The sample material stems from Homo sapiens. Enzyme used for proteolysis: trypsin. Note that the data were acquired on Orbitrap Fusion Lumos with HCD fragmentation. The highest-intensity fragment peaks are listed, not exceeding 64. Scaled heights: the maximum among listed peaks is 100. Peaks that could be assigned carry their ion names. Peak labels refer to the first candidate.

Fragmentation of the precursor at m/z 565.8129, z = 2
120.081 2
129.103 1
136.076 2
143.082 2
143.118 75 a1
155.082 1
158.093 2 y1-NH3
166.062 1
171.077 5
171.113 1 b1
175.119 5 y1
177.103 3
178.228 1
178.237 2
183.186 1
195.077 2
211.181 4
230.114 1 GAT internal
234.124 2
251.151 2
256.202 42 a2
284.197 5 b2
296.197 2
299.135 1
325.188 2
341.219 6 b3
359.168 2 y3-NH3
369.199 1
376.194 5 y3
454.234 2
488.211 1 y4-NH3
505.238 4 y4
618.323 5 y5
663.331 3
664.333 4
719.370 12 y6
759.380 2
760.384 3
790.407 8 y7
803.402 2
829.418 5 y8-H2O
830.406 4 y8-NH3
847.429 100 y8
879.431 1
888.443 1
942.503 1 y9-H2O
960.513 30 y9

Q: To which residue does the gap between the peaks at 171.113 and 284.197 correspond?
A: The observed gap, 113.084, agrees with the residue mass of leucine or isoleucine (L/I), 113.084.

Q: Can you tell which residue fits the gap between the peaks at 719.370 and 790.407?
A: Gap: 71.037 | Match: alanine (A) | Residue mass: 71.037

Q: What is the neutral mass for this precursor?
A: The m/z less the proton mass (1.00728), all multiplied by 2, is 1129.611 Da.

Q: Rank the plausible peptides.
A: (+57.02)-ILGATIENSR
Estimated probability: 0.85
Other contenders: n/a